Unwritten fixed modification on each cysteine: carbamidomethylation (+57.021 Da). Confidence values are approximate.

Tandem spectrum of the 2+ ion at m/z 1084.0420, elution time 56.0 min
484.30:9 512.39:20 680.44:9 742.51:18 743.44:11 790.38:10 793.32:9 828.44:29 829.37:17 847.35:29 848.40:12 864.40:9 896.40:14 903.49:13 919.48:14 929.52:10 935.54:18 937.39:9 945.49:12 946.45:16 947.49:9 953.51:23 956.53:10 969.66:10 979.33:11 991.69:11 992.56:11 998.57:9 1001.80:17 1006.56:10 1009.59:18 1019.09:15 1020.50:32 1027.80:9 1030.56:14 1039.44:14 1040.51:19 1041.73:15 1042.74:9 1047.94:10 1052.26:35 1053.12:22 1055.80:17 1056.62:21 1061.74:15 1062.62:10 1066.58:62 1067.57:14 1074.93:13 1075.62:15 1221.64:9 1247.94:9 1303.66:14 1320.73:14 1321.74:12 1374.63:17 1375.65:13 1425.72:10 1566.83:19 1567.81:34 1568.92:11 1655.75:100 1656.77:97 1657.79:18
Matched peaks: 847.35 is y7, 946.45 is y8 +V, 1303.66 is y11 +DEL, 1374.63 is y12 +A, 1655.75 is y15 +PAL, 828.44 is y15 2+, 1027.80 is y19 2+, 512.39 is b5, 680.44 is b7 +PA, 864.40 is b9 +LA, 1221.64 is b12 +DEL, 1320.73 is b13 +V, 484.30 is a5, 1074.93 is precursor-H2O 2+, 848.40 is y7 isotope, 947.49 is y8 isotope, 1321.74 is b13 isotope, 1375.65 is y12 isotope, 1656.77 is y15 isotope
Match: LVDAIPALADELVM(+15.99)EHGNLM [90%]; else LVDAIPALADELVMEHGNLM(+15.99) [5%]
The fragments leave the site open.
Mods: oxidation on M14; Mass error: -0.3 ppm; Explained intensity: 38%; Backbone bonds with an ion: 7 of 19; Measured neutral mass: 2166.069 Da; Peptide ends: one end was not made by the enzyme; Residues whose order the peaks leave open: V2-I5, P6-A7, D10-L12, M14-M20

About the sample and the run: The spectra come from Orbitrap Fusion ETD, and fragmentation was by CID. Expect fragment mass errors of up to 0.5 m/z. Sample: chemically synthesised peptides.